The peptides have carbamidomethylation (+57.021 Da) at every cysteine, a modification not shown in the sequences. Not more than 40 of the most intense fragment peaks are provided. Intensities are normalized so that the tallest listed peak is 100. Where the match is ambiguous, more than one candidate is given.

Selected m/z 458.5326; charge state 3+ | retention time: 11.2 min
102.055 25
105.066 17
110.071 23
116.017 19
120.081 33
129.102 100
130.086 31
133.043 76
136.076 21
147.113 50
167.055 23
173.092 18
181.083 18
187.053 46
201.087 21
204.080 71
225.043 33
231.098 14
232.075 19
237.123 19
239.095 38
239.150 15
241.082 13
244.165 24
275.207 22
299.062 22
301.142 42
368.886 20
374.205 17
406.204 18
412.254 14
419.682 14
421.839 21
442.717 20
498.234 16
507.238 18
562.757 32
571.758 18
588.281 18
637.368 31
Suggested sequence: CAEESCSFQKK - 99%
PTMs: only the fixed ones | Monoisotopic mass: 1372.5751 Da | Precursor mass error: +0.6 ppm | Intensity explained: 51% | Backbone bonds with an ion: 6 of 10 | From protein: Complement C3 isoform X1 (LOC106564830, A0A1S3L7F1) | Position in protein: 1501-1511 | Residues the ladder does not order: C1-A2, S5-C6, S7-Q9
Matched peaks: 129.10 y1-H2O, 133.04 a1, 204.08 a2, 147.11 y1, 120.08 imm(F), 562.76 y9-H2O++, 130.09 y1-NH3, 637.37 y5, 102.06 imm(E), 275.21 y2, 442.72 y7++, 232.08 b2, 507.24 y8++, 571.76 y9++, 498.23 y8-H2O++

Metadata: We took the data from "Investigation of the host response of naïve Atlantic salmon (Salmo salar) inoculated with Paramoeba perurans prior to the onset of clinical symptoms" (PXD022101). The sample was taken from Salmo salar. The sample: material: blood serum. Protein digestion was performed with trypsin. Instrument: Q Exactive (fragmentation by HCD).